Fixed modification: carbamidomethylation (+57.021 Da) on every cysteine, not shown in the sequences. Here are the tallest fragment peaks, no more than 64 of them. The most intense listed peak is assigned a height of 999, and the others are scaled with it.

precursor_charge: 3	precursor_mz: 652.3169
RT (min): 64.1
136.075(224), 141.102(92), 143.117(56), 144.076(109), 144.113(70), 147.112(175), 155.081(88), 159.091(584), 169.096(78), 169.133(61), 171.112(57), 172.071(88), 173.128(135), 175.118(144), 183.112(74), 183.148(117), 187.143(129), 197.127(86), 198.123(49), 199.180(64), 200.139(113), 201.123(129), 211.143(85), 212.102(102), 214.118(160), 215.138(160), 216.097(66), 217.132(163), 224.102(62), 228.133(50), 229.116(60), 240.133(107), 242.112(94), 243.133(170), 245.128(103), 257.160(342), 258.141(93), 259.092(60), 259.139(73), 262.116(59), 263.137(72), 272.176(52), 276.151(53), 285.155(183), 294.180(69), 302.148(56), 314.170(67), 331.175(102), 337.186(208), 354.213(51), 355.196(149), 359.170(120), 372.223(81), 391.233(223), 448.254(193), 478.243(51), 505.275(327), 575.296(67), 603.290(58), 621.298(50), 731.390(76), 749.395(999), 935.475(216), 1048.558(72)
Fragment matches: -
Sequence: unidentified
Neutral mass: 1953.929 Da

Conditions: Enzyme: trypsin. Note that fragmentation was by HCD.